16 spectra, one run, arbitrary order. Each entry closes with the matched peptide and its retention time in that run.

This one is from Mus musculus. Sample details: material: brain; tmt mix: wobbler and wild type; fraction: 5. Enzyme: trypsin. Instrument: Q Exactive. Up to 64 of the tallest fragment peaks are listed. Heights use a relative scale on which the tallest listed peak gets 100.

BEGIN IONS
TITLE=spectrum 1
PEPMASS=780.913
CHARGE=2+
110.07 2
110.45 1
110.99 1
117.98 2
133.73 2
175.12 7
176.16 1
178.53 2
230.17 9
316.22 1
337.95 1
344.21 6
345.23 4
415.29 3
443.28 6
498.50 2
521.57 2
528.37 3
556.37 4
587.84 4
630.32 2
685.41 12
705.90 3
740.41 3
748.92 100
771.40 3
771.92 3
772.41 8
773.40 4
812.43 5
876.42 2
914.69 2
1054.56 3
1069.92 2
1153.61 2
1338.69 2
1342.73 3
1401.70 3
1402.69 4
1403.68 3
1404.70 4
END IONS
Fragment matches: 175.12 is y1 +R; 345.23 is y3 +GL; 876.42 is y8; 344.21 is b1 +[+229.1629]-N; 443.28 is b2 +V; 556.37 is b3 +I; 685.41 is b4 +E; 812.43 is y8-CH4SO; 1054.56 is y10-CH4SO; 316.22 is a1; 415.29 is a2; 528.37 is a3; 748.92 is prec-CH4SO 2+; 771.92 is prec-H2O 2+; 772.41 is prec-NH3 2+; 230.17 is tag ion
Leading candidate: [+229.1629]-NVIEPM[+15.9949]ASEGLR
Posterior probability: 99%
Elution time: 27.7 minutes

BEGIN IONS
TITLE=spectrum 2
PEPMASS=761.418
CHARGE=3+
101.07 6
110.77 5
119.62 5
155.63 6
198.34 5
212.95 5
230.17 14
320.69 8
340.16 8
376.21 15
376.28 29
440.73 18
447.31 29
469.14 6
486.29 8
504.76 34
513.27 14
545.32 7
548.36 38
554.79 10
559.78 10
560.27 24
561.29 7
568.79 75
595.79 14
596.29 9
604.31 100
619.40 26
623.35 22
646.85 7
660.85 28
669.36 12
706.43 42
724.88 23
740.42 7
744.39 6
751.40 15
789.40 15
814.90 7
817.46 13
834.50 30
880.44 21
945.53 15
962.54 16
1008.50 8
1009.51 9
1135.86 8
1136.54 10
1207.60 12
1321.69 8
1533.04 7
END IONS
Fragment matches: 376.28 is y1 +K[+229.1629]; 447.31 is y2 +A; 548.36 is y3 +T; 619.40 is y4 +A; 706.43 is y5 +S; 834.50 is y6 +Q; 962.54 is y7 +Q; 486.29 is b2 +[+229.1629]-QQ; 623.35 is b3 +H; 751.40 is b4 +Q; 376.21 is b4 2+; 880.44 is b5 +E; 440.73 is b5 2+; 1008.50 is b6 +Q; 504.76 is b6 2+; 568.79 is b7 2+ +Q; 1207.60 is b8 +A; 604.31 is b8 2+; 660.85 is b9 2+ +L; 724.88 is b10 2+ +Q; 817.46 is y6-NH3; 945.53 is y7-NH3; 559.78 is b7-H2O 2+; 560.27 is b7-NH3 2+; 595.79 is b8-NH3 2+; 101.07 is Q immonium; 230.17 is tag ion; 1009.51 is b6 M+1
Leading candidate: [+229.1629]-QQHQEQQALQQSATAK[+229.1629]
Posterior probability: 90%
Elution time: 19.6 minutes

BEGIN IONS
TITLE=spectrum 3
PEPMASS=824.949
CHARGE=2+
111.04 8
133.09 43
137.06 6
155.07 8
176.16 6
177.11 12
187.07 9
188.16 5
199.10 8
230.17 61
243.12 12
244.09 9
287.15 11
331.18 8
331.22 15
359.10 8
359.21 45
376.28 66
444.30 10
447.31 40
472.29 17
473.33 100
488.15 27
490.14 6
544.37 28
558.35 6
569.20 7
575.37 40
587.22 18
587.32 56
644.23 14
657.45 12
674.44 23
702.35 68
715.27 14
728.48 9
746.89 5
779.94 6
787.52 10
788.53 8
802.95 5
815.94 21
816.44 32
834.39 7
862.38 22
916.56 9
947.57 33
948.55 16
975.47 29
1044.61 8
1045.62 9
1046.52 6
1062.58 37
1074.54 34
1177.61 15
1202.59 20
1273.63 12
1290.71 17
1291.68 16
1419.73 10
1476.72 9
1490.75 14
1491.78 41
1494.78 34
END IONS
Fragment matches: 376.28 is y1 +K[+229.1629]; 447.31 is y2 +A; 575.37 is y3 +Q; 674.44 is y4 +V; 787.52 is y5 +L; 947.57 is y6 +C[+57.0215]; 1062.58 is y7 +D; 1177.61 is y8 +D; 1290.71 is y9 +I; 359.21 is b1 +[+229.1629]-E; 472.29 is b2 +I; 587.32 is b3 +D; 702.35 is b4 +D; 862.38 is b5 +C[+57.0215]; 975.47 is b6 +L; 1074.54 is b7 +V; 1202.59 is b8 +Q; 1273.63 is b9 +A; 558.35 is y3-NH3; 331.22 is a1; 444.30 is a2; 834.39 is a5; 815.94 is prec-H2O 2+; 816.44 is prec-NH3 2+; 230.17 is tag ion
Leading candidate: [+229.1629]-EIDDC[+57.0215]LVQAK[+229.1629]
Posterior probability: 99%
Elution time: 34.0 minutes

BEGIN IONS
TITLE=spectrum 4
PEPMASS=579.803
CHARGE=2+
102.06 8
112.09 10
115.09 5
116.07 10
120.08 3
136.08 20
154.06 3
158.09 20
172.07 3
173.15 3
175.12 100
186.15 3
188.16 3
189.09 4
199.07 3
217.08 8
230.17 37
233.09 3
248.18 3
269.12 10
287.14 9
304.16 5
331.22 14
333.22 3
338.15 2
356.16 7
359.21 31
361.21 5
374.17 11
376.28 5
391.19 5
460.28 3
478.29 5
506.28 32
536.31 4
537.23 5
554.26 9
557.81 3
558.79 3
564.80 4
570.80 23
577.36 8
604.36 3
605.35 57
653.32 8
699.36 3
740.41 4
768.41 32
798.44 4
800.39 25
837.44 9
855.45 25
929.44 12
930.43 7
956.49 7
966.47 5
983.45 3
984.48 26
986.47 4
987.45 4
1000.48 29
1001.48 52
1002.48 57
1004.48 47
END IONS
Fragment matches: 175.12 is y1 +R; 304.16 is y2 +E; 391.19 is y3 +S; 554.26 is y4 +Y; 653.32 is y5 +V; 800.39 is y6 +F; 359.21 is b1 +[+229.1629]-E; 506.28 is b2 +F; 605.35 is b3 +V; 768.41 is b4 +Y; 855.45 is b5 +S; 984.48 is b6 +E; 158.09 is y1-NH3; 287.14 is y2-NH3; 374.17 is y3-NH3; 537.23 is y4-NH3; 837.44 is b5-H2O; 966.47 is b6-H2O; 331.22 is a1; 478.29 is a2; 577.36 is a3; 740.41 is a4; 956.49 is a6; 570.80 is prec-H2O 2+; 189.09 is internal SE-CO; 199.07 is internal SE-H2O; 217.08 is internal SE; 102.06 is E immonium; 112.09 is R-NH3 immonium; 120.08 is F immonium; 136.08 is Y immonium; 230.17 is tag ion
Leading candidate: [+229.1629]-EFVYSER
Posterior probability: 99%
Elution time: 26.9 minutes

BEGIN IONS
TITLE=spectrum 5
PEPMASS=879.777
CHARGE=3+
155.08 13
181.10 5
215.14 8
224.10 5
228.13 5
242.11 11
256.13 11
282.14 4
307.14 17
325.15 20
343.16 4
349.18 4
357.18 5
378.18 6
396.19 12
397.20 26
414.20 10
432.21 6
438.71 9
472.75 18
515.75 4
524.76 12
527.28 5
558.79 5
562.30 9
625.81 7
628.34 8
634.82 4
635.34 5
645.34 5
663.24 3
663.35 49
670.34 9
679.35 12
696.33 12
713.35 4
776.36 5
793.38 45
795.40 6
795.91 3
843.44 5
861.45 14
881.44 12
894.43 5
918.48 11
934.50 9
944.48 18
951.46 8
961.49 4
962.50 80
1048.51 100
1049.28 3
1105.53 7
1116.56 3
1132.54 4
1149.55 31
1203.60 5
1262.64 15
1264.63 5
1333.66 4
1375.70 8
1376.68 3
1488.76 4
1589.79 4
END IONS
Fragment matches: 349.18 is y3 +SSR; 696.33 is y6 +PSY; 793.38 is y7 +P; 397.20 is y7 2+; 894.43 is y8 +T; 951.46 is y9 +G; 1048.51 is y10 +P; 524.76 is y10 2+; 1149.55 is y11 +T; 1262.64 is y12 +I; 1333.66 is y13 +A; 1132.54 is y23 2+; 562.30 is b4; 663.35 is b5 +T; 861.45 is b7 +PT; 962.50 is b8 +T; 1116.56 is b10 +PG; 1203.60 is b11 +S; 1375.70 is b13 +TA; 1488.76 is b14 +I; 776.36 is y7-NH3; 438.71 is y8-H2O 2+; 515.75 is y10-H2O 2+; 645.34 is b5-H2O; 843.44 is b7-H2O; 944.48 is b8-H2O; 934.50 is a8; 155.08 is internal PG; 215.14 is internal IT; 224.10 is internal PGS-H2O; 242.11 is internal PGS; 256.13 is internal TPG; 282.14 is internal PPS; 343.16 is internal TPGS; 357.18 is internal TTPG; 414.20 is internal PGSTA; 527.28 is internal PGSTAI
Leading candidate: [+229.1629]-SGTSTPTTPGSTAITPGTPPSYSSR
Posterior probability: 99%
Elution time: 27.6 minutes

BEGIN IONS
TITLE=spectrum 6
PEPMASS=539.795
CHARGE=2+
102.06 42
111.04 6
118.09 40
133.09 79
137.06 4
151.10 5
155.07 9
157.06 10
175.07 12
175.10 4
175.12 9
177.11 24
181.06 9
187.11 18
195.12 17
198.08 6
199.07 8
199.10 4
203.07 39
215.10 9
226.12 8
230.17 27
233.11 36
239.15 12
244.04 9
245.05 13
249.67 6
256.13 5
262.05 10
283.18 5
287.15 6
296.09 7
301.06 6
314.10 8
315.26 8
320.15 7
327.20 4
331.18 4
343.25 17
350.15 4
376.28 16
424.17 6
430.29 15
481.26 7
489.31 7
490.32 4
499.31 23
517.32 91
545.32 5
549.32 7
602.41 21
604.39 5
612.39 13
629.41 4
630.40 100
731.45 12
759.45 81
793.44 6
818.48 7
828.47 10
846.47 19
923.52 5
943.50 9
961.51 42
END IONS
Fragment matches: 118.09 is y1 +V; 233.11 is y2 +D; 320.15 is y3 +S; 343.25 is b1 +[+229.1629]-L; 430.29 is b2 +S; 517.32 is b3 +S; 630.40 is b4 +I; 759.45 is b5 +E; 846.47 is b6 +S; 961.51 is b7 +D; 215.10 is y2-H2O; 499.31 is b3-H2O; 612.39 is b4-H2O; 828.47 is b6-H2O; 943.50 is b7-H2O; 315.26 is a1; 602.41 is a4; 731.45 is a5; 818.48 is a6; 157.06 is internal SS-H2O; 175.07 is internal SS; 203.07 is internal SD; 102.06 is E immonium; 230.17 is tag ion
Leading candidate: [+229.1629]-LSSIESDV
Posterior probability: 99%
Elution time: 39.2 minutes

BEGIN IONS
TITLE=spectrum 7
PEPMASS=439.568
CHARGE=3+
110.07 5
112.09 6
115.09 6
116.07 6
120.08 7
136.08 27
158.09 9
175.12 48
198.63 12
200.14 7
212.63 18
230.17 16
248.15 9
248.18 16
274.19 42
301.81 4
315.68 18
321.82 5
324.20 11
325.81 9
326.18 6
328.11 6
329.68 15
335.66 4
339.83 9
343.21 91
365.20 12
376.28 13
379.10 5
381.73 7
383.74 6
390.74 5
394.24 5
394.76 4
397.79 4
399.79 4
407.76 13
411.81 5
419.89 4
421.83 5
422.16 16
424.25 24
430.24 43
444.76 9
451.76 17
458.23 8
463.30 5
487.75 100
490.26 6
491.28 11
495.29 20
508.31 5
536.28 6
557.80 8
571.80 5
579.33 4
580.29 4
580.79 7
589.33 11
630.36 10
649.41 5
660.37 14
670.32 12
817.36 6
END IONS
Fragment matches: 175.12 is y1 +R; 343.21 is y3 +PA; 458.23 is y4 +D; 670.32 is y6 +PD; 335.66 is y6 2+; 491.28 is b2 +[+229.1629]-NF; 324.20 is b3 2+ +R; 430.24 is b5 2+ +PD; 487.75 is b6 2+ +D; 536.28 is b7 2+ +P; 571.80 is b8 2+ +A; 158.09 is y1-NH3; 326.18 is y3-NH3; 630.36 is b3-NH3; 315.68 is b3-NH3 2+; 328.11 is internal PDD; 112.09 is R-NH3 immonium; 120.08 is F immonium; 230.17 is tag ion
Leading candidate: [+229.1629]-NFRPDDPAR
Posterior probability: 99%
Elution time: 18.4 minutes

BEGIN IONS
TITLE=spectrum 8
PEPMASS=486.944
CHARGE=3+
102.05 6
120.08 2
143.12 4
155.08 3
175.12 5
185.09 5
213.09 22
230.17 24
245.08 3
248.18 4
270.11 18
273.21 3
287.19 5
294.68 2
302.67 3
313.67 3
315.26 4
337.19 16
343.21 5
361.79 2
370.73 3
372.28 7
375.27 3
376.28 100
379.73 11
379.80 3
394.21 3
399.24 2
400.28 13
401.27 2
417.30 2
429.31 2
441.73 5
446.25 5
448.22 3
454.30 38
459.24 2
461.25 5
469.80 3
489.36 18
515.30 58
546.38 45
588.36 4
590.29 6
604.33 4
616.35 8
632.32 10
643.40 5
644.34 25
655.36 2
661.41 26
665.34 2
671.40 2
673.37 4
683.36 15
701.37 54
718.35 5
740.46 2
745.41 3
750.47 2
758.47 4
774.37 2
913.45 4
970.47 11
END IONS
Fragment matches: 376.28 is y1 +K[+229.1629]; 489.36 is y2 +L; 546.38 is y3 +G; 661.41 is y4 +D; 758.47 is y5 +P; 379.73 is y5 2+; 287.19 is b1 +[+229.1629]-G; 400.28 is b2 +I; 515.30 is b3 +D; 644.34 is b4 +E; 701.37 is b5 +G; 913.45 is b7 +PD; 970.47 is b8 +G; 643.40 is y4-H2O; 740.46 is y5-H2O; 370.73 is y5-H2O 2+; 399.24 is y6-H2O 2+; 683.36 is b5-H2O; 372.28 is a2; 616.35 is a4; 673.37 is a5; 155.08 is internal GP; 185.09 is internal PD-CO; 213.09 is internal PD; 245.08 is internal DE; 270.11 is internal GPD; 102.05 is E immonium; 230.17 is tag ion
Leading candidate: [+229.1629]-GIDEGPDGLK[+229.1629]
Posterior probability: 99%
Elution time: 29.9 minutes

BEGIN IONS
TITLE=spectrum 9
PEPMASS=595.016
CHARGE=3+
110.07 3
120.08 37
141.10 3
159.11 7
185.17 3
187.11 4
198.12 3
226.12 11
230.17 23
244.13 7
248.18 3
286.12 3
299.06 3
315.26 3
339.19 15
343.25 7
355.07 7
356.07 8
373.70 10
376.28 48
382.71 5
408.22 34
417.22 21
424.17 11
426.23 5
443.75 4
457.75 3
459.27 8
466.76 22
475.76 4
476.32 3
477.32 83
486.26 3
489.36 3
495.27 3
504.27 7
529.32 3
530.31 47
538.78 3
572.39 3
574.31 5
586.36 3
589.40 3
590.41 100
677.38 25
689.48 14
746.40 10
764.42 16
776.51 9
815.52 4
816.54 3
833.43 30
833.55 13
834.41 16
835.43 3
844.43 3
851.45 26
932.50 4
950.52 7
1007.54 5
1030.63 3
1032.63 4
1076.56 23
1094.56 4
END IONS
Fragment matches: 376.28 is y1 +K[+229.1629]; 477.32 is y2 +T; 590.41 is y3 +I; 689.48 is y4 +V; 776.51 is y5 +S; 459.27 is b3 +[+229.1629]-ASA; 530.31 is b4 +A; 677.38 is b5 +F; 764.42 is b6 +S; 851.45 is b7 +S; 950.52 is b8 +V; 1007.54 is b9 +G; 572.39 is y3-H2O; 815.52 is y6-H2O; 746.40 is b6-H2O; 833.43 is b7-H2O; 932.50 is b8-H2O; 1076.56 is b10-H2O; 159.11 is internal SV-CO; 187.11 is internal SV; 226.12 is internal SVG-H2O; 244.13 is internal SVG; 120.08 is F immonium; 230.17 is tag ion
Leading candidate: [+229.1629]-ASAAFSSVGSVITK[+229.1629]
Posterior probability: 99%
Elution time: 40.7 minutes

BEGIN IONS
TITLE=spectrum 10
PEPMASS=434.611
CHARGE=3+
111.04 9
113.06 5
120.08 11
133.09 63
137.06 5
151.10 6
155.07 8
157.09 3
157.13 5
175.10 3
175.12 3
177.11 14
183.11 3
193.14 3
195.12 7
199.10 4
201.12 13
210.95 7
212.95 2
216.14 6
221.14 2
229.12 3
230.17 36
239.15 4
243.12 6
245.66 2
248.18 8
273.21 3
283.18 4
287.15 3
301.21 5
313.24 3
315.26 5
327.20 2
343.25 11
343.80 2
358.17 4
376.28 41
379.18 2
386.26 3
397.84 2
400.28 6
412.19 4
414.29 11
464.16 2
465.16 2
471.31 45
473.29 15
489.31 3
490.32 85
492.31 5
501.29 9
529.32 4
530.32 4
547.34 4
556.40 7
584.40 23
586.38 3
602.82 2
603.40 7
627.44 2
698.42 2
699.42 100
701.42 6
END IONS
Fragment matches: 376.28 is y1 +K[+229.1629]; 490.32 is y2 +N; 245.66 is y2 2+; 603.40 is y3 +I; 343.25 is b1 +[+229.1629]-L; 414.29 is b2 +A; 471.31 is b3 +G; 584.40 is b4 +L; 699.42 is b5 +D; 473.29 is y2-NH3; 586.38 is y3-NH3; 315.26 is a1; 556.40 is a4; 201.12 is internal LD-CO; 229.12 is internal LD; 230.17 is tag ion
Leading candidate: [+229.1629]-LAGLDINK[+229.1629]
Posterior probability: 99%
Elution time: 38.1 minutes

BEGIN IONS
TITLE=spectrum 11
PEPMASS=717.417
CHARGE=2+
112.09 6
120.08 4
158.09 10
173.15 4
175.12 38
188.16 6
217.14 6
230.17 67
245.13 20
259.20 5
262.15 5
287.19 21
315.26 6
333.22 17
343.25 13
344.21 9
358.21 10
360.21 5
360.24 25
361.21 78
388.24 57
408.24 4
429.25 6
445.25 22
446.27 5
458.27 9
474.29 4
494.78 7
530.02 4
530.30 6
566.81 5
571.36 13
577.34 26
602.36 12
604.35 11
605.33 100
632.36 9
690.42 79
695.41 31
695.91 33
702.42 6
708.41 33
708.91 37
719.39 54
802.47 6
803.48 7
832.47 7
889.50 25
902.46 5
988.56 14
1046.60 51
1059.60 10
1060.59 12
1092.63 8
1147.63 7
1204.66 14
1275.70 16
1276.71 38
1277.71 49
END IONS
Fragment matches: 175.12 is y1 +R; 262.15 is y2 +S; 446.27 is y4 +AL; 602.36 is y6 +GV; 802.47 is y8 +SL; 1046.60 is y10 +PF; 1147.63 is y11 +T; 287.19 is b1 +[+229.1629]-G; 388.24 is b2 +T; 632.36 is b4 +PF; 719.39 is b5 +S; 832.47 is b6 +L; 889.50 is b7 +G; 988.56 is b8 +V; 1059.60 is b9 +A; 158.09 is y1-NH3; 245.13 is y2-NH3; 358.21 is y3-NH3; 429.25 is y4-NH3; 259.20 is a1; 360.24 is a2; 708.41 is prec-H2O 2+; 708.91 is prec-NH3 2+; 112.09 is R-NH3 immonium; 120.08 is F immonium; 230.17 is tag ion
Leading candidate: [+229.1629]-GTPFSLGVALSR
Posterior probability: 99%
Elution time: 43.8 minutes

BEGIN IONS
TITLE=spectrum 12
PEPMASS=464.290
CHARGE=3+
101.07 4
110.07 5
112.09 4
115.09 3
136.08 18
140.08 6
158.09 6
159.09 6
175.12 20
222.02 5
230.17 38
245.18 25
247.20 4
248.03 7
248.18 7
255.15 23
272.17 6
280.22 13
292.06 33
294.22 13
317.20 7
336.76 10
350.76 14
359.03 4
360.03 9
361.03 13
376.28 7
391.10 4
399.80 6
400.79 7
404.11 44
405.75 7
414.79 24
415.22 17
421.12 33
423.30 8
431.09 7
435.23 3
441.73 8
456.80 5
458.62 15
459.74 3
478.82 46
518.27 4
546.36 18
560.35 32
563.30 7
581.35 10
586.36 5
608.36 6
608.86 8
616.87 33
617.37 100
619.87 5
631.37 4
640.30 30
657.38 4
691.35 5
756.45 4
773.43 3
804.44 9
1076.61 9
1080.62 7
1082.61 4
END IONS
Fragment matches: 175.12 is y1 +R; 272.17 is y2 +P; 435.23 is y3 +Y; 563.30 is y4 +Q; 691.35 is y5 +Q; 804.44 is y6 +L; 294.22 is b1 2+ +[+229.1629]-K[+229.1629]; 350.76 is b2 2+ +L; 414.79 is b3 2+ +Q; 478.82 is b4 2+ +Q; 560.35 is b5 2+ +Y; 158.09 is y1-NH3; 255.15 is y2-NH3; 458.62 is prec-NH3 3+; 101.07 is Q immonium; 112.09 is R-NH3 immonium; 136.08 is Y immonium; 230.17 is tag ion
Leading candidate: [+229.1629]-K[+229.1629]LQQYPR
Posterior probability: 99%
Elution time: 20.1 minutes

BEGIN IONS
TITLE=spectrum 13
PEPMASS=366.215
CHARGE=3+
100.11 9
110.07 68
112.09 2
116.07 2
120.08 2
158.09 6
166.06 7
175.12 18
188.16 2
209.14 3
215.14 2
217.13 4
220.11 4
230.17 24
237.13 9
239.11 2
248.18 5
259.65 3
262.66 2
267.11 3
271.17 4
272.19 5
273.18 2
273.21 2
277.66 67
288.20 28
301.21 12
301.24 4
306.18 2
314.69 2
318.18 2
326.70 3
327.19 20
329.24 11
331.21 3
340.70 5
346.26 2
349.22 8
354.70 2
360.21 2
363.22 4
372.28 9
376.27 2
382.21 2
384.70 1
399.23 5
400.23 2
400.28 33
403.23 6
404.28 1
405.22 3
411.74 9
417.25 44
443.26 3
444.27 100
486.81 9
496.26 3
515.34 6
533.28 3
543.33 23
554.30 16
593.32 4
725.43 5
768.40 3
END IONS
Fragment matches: 175.12 is y1 +R; 288.20 is y2 +L; 417.25 is y3 +E; 554.30 is y4 +H; 277.66 is y4 2+; 327.19 is y5 2+ +V; 768.40 is y6 +D; 384.70 is y6 2+; 329.24 is b1 +[+229.1629]-V; 444.27 is b2 +D; 543.33 is b3 +V; 340.70 is b4 2+ +H; 405.22 is b5 2+ +E; 158.09 is y1-NH3; 271.17 is y2-NH3; 399.23 is y3-H2O; 318.18 is y5-H2O 2+; 301.24 is a1; 515.34 is a3; 360.21 is prec-H2O 3+; 209.14 is internal VH-CO; 237.13 is internal VH; 239.11 is internal HE-CO; 267.11 is internal HE; 110.07 is H immonium; 112.09 is R-NH3 immonium; 230.17 is tag ion
Leading candidate: [+229.1629]-VDVHELR
Posterior probability: 99%
Elution time: 22.5 minutes

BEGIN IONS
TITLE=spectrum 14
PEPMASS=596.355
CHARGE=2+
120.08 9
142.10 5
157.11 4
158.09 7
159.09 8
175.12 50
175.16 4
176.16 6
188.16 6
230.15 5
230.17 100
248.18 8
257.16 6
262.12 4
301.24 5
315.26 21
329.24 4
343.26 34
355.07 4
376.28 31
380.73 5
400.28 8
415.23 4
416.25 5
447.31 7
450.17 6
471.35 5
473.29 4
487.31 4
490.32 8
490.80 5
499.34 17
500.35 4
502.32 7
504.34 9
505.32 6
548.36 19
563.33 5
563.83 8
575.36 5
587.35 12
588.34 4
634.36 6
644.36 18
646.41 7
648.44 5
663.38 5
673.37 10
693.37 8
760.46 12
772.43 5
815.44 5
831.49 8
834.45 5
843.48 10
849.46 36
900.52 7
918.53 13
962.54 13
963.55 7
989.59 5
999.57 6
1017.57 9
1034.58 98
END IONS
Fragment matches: 175.12 is y1 +R; 693.37 is y6; 849.46 is y8 +GV; 343.26 is b1 +[+229.1629]-I; 400.28 is b2 +G; 499.34 is b3 +V; 646.41 is b4 +F; 760.46 is b5 +N; 831.49 is b6 +A; 918.53 is b7 +S; 157.11 is y1-H2O; 158.09 is y1-NH3; 257.16 is y2-NH3; 415.23 is y4-NH3; 900.52 is b7-H2O; 999.57 is b8-H2O; 315.26 is a1; 471.35 is a3; 587.35 is prec-H2O 2+; 120.08 is F immonium; 230.17 is tag ion
Leading candidate: [+229.1629]-IGVFNASVR
Posterior probability: 99%
Elution time: 35.2 minutes

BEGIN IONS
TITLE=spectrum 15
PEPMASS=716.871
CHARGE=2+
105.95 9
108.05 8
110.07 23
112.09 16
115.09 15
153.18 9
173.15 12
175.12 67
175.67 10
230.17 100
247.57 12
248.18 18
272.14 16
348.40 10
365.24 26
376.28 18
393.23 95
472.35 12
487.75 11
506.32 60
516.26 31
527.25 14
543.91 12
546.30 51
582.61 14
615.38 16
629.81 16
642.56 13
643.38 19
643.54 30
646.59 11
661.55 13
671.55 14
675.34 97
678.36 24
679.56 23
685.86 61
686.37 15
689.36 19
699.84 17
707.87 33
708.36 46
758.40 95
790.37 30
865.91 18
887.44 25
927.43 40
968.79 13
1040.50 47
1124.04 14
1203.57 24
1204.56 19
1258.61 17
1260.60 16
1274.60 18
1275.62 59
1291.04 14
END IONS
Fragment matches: 175.12 is y1 +R; 546.30 is y5; 675.34 is y6 +E; 790.37 is y7 +D; 927.43 is y8 +H; 1040.50 is y9 +L; 393.23 is b1 +[+229.1629]-Y; 506.32 is b2 +L; 643.38 is b3 +H; 758.40 is b4 +D; 887.44 is b5 +E; 487.75 is b6 2+ +S; 516.26 is b7 2+ +G; 1258.61 is b9 +LN; 629.81 is b9 2+; 272.14 is y2-NH3; 365.24 is a1; 615.38 is a3; 707.87 is prec-H2O 2+; 708.36 is prec-NH3 2+; 110.07 is H immonium; 112.09 is R-NH3 immonium; 230.17 is tag ion
Leading candidate: [+229.1629]-YLHDESGLNR
Posterior probability: 99%
Elution time: 21.3 minutes

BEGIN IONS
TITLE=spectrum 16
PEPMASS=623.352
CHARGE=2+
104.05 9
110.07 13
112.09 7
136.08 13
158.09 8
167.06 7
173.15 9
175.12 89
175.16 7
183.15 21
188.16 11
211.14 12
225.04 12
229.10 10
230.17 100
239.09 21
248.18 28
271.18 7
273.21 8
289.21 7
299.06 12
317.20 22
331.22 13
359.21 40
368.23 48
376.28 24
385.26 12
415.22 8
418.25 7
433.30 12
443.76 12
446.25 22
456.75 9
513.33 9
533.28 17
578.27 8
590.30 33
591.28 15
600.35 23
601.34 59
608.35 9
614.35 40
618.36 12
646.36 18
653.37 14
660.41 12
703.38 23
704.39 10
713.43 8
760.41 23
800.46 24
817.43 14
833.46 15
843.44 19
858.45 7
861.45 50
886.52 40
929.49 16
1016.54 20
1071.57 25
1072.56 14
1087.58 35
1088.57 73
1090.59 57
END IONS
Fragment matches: 175.12 is y1 +R; 385.26 is y3 +PI; 600.35 is y6 +GGT; 713.43 is y7 +I; 800.46 is y8 +S; 929.49 is y9 +E; 317.20 is b1 +[+229.1629]-S; 446.25 is b2 +E; 533.28 is b3 +S; 646.36 is b4 +I; 703.38 is b5 +G; 760.41 is b6 +G; 861.45 is b7 +T; 1071.57 is b9 +PI; 158.09 is y1-NH3; 271.18 is y2-NH3; 368.23 is y3-NH3; 843.44 is b7-H2O; 289.21 is a1; 418.25 is a2; 833.46 is a7; 614.35 is prec-H2O 2+; 112.09 is R-NH3 immonium; 230.17 is tag ion
Leading candidate: [+229.1629]-SESIGGTPIR
Posterior probability: 99%
Elution time: 23.2 minutes